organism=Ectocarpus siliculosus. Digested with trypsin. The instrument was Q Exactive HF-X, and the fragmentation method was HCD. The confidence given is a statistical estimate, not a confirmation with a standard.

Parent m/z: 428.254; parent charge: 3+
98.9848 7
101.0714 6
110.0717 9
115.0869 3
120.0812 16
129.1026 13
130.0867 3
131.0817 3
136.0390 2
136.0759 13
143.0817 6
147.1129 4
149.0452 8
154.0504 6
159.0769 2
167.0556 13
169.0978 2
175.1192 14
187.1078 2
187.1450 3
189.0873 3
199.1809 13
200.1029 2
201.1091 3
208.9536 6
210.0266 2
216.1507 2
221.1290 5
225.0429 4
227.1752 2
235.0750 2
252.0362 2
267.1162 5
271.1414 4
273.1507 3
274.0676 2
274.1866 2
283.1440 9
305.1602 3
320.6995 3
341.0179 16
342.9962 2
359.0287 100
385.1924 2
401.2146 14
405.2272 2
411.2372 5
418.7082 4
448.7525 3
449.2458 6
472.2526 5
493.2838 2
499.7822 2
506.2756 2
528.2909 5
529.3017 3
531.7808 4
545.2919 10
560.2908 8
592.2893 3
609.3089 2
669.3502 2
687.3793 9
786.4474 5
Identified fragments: 101.07 immonium Q, 129.10 y1-H2O, 130.09 y1-NH3, 147.11 y1, 187.11 y3++, 199.18 a2, 227.18 b2, 448.75 y8-H2O++, 449.25 y8-NH3++, 687.38 y6, 786.45 y7
Rank 1: LIAAQVGTRPEK (confidence 90%)
Mods: none
Elemental formula: C56H99N17O17
Monoisotopic mass: 1281.7405 Da
Share of listed intensity explained: 16%
Backbone bonds with an ion: 5 of 11
Protein: Ubiquitin like protein 5 (UBL5, D8LKK7)
Organism: Ectocarpus siliculosus
Precursor neutral mass: 1281.740 Da
Residues the ladder does not order: A3-Q5, G7-R9, P10-E11